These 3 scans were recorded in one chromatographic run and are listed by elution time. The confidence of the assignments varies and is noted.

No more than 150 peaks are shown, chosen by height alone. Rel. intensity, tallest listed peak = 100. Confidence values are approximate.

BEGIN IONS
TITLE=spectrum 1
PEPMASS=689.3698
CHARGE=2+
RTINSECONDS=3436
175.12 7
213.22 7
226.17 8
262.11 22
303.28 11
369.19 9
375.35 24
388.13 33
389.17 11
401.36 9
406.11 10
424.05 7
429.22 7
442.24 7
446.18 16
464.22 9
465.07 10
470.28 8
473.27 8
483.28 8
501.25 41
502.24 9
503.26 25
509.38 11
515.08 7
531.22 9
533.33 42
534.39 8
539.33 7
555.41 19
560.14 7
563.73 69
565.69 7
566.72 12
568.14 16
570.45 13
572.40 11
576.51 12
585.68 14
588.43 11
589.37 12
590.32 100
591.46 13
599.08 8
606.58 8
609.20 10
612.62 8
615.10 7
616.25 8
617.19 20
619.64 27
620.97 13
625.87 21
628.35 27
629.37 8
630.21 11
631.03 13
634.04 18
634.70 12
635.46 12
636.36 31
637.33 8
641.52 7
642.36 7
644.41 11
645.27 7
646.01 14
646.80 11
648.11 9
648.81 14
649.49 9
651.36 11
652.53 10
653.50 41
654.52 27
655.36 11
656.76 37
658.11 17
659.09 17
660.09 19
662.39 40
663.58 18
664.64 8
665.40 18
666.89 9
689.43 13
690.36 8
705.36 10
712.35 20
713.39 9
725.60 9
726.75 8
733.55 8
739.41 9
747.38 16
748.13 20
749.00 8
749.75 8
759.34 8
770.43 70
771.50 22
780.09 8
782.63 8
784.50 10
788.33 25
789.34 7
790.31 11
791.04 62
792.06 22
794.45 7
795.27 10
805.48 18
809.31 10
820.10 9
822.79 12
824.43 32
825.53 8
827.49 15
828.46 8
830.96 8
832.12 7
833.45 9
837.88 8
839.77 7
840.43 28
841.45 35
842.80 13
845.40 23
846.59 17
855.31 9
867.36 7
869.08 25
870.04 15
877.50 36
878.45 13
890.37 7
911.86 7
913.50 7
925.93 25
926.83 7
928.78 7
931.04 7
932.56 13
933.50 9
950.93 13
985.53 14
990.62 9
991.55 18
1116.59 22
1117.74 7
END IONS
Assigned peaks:
y1+ 175.12
y2+ 262.11
y3+ 375.35
b4+ 388.13
b4+ iso1 389.17
y4-NH3+ 429.22
y4+ 446.18
a5+ 473.27
b5-H2O+ 483.28
b5+ 501.25
b5+ iso1 502.24
y5+ 533.33
y5+ iso1 534.39
b6+ 588.43
y6+ 590.32
y6+ iso1 591.46
b8-H2O+ 770.43
b8-H2O+ iso1 771.50
b8+ 788.33
b8+ iso1 789.34
b9+ 845.40
y9+ 877.50
y9+ iso1 878.45
y10+ 990.62
b12+ 1116.59
b12+ iso1 1117.74
Peptide matches:
#1 [+57.0215]-TSAALSTVGSAISR, probability 75%

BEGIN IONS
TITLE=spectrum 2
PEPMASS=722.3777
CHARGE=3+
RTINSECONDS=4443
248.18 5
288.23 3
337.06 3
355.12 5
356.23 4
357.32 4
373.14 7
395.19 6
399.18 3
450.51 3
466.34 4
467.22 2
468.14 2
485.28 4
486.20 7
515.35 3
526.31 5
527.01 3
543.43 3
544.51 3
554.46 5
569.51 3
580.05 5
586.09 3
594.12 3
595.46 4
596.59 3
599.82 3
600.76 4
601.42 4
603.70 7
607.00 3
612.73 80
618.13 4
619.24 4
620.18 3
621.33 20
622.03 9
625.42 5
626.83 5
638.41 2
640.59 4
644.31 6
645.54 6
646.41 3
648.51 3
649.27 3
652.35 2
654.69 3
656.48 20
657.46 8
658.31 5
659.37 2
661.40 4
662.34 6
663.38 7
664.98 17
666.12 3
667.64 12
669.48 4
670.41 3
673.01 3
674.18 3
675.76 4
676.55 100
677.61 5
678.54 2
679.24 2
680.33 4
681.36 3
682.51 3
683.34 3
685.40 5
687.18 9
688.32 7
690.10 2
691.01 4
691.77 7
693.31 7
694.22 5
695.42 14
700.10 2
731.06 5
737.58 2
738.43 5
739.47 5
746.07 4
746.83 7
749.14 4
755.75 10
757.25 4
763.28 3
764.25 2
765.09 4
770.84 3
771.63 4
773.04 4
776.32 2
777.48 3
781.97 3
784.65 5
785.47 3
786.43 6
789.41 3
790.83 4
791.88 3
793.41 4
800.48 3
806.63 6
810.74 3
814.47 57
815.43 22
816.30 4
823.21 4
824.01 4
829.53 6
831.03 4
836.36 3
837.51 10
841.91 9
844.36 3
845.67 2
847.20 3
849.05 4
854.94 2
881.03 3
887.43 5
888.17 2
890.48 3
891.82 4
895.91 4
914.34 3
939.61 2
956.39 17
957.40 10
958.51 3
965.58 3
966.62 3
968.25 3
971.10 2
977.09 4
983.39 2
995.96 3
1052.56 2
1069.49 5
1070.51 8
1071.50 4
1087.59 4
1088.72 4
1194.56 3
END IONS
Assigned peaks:
y2+ 288.23
b6+ 625.42
y6+ 656.48
y6+ iso1 657.46
y13++ 664.98
b13-H2O++ 667.64
b13++ 676.55
b7+ 738.43
b15++ 755.75
y8+ 814.47
y8+ iso1 815.43
b8+ 837.51
b9+ 965.58
Peptide matches:
#1 DHTSLALVQN[+0.9840]GDVSAPSAILR, probability 95%

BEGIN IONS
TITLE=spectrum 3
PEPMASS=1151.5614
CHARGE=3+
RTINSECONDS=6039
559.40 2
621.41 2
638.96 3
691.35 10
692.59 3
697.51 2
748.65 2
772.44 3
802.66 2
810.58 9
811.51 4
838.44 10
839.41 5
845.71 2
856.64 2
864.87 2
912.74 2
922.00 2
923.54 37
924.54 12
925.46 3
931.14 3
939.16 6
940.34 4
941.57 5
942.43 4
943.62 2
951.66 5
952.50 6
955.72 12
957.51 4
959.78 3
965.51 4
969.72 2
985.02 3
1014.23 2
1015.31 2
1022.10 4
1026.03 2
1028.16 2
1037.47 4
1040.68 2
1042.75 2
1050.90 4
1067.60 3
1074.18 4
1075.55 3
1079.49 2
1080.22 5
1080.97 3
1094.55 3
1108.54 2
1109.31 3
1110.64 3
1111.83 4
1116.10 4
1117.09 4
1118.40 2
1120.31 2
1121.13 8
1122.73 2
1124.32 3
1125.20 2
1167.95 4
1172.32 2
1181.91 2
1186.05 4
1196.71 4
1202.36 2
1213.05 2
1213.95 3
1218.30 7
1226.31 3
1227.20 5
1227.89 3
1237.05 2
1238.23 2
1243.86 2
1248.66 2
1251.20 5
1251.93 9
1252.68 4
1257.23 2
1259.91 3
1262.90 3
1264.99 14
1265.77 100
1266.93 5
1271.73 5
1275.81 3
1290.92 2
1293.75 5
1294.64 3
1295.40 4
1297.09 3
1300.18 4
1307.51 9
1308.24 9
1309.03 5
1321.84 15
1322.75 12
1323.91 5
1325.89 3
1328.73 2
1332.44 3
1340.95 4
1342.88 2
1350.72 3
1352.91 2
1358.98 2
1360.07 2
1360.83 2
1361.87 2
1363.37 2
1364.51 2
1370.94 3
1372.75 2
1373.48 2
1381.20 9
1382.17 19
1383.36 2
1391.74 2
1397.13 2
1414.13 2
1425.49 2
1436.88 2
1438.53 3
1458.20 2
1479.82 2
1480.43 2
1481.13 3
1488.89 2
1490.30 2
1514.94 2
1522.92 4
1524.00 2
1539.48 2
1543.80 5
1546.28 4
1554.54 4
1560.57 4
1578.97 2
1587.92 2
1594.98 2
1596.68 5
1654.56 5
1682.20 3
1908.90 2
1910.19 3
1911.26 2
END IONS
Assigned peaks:
y6+ 691.35
b8+ 810.58
b8+ iso1 811.51
y7+ 838.44
y7+ iso1 839.41
b9+ 923.54
b9+ iso1 924.54
y8+ 951.66
y22++ 1264.99
b12+ 1293.75
b24++ 1307.51
y23++ 1321.84
b25++ 1381.20
y13+ 1522.92
y13+ iso1 1524.00
b14+ 1543.80
y17+ 1908.90
Peptide matches:
#1 SHNTDAALLPC[+57.0215]ISYPAFALDDEVLFSQTLDK with an M+1 precursor, probability 90%

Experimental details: Derived from Homo sapiens. The sample: strain: 38HK (HPV38 E6/E7-transformed keratinocytes); material: nuclear protein extract; extract: tandem affinity purification (IgG then calmodulin). Proteolysis: trypsin. Note that the data were acquired on LTQ Orbitrap Elite with CID fragmentation. Fragments were measured at unit resolution, so match them within 0.5 m/z.